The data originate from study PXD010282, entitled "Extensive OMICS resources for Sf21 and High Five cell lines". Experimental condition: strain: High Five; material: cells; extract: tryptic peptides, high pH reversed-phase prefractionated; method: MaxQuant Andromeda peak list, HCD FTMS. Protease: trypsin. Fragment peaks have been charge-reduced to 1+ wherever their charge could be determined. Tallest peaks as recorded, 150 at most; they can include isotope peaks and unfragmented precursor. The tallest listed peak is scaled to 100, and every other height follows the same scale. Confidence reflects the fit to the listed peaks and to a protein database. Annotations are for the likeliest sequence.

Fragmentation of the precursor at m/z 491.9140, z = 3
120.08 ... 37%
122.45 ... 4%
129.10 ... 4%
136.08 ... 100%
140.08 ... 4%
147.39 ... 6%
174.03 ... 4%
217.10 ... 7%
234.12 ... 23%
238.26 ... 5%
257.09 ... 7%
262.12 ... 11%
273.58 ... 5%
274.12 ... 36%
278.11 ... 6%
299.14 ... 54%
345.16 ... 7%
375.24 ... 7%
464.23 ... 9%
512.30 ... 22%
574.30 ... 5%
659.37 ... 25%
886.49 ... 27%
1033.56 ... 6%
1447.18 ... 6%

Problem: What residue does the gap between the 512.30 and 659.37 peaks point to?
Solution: The difference is 147.07, which corresponds to phenylalanine (F), residue mass 147.07.

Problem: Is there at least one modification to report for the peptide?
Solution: No modifications to list.

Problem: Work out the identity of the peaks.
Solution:
mz,ion
120.08,immonium F
136.08,immonium Y
234.12,internal NF-CO
262.12,internal NF
278.11,internal YN
375.24,y3
512.30,y4
574.30,y9²⁺
659.37,y5
886.49,y7
1033.56,y8

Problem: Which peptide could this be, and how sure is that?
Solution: YYNFNLFHSIR [99%]

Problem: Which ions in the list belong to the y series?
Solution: y3, y4, y5, y7, y8 and y9.

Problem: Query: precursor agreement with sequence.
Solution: Error in ppm: +0.1 (calculated m/z 491.9140).